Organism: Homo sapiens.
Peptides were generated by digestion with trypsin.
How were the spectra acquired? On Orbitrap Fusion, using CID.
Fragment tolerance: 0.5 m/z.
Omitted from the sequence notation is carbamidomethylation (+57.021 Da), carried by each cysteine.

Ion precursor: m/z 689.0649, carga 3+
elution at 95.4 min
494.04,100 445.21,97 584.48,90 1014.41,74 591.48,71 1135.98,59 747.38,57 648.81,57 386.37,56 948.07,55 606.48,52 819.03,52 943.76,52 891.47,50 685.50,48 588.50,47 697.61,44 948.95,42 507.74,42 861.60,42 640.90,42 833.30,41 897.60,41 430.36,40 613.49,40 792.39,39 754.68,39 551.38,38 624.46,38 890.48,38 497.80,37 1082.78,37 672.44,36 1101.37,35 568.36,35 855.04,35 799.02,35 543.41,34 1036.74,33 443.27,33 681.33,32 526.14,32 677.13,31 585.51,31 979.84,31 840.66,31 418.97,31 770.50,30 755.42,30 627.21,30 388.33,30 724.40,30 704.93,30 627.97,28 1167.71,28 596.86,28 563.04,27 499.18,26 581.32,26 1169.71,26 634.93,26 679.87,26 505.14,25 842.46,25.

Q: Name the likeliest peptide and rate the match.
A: AVTSAQVIKPPLIFVDPNR (99%)

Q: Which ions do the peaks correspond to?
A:
y3 386.37
y6 747.38
y10 1167.71
y10++ 584.48
y11++ 648.81
y12++ 704.93
y13++ 754.68
y16++ 897.60
y17++ 948.07
b5 430.36
b8 770.50
b16++ 840.66
y7-H2O 842.46
b14-H2O++ 724.40

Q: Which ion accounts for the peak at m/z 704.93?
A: The peak at m/z 704.93 belongs to y12++, i.e. the last 12 residues (IKPPLIFVDPNR), charge 2+.

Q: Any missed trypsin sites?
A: Zero.

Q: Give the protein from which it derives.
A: Treacle protein (TCOF1, Q13428), residues 948 to 966.